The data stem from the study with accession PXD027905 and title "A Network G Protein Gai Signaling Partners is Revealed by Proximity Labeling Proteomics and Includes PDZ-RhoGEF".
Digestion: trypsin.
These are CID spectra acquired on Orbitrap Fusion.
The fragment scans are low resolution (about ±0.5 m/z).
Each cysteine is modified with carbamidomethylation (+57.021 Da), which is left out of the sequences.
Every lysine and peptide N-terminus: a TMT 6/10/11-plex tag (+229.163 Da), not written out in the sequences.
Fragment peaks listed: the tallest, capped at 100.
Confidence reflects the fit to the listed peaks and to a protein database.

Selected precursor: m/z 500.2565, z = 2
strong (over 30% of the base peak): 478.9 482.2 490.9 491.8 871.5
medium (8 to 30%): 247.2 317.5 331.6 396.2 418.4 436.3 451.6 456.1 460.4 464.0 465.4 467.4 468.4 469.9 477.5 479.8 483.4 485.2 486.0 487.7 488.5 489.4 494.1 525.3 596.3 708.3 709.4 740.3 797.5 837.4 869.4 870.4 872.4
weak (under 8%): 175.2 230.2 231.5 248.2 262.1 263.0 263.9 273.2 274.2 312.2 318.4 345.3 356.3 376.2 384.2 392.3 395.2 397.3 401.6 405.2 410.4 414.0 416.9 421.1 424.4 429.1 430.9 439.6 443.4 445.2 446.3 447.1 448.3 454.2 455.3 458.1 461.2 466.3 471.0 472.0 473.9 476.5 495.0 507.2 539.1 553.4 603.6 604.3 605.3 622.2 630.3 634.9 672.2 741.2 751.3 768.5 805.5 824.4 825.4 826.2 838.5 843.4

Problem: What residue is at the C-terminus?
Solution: The residue is arginine (R).

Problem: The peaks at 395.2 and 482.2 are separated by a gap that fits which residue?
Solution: That is a gap of 87.0, so it matches serine (S) (residue mass 87.0).

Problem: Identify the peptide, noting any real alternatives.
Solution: SSNSYGR
Conf.: 95%
Next best: none found

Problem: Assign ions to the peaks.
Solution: 175.2 = y1, 395.2 = y3, 482.2 = y4, 596.3 = y5, 605.3 = b4, 825.4 = b6, 751.3 = b5-NH3, 376.2 = a2, 490.9 = p-H2O++

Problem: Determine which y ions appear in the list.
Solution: y1, y3, y4 and y5.

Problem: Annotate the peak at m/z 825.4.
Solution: It is b6 at m/z 825.4: the first 6 residues (SSNSYG), charge 1+.

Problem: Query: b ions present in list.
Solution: b4 and b6.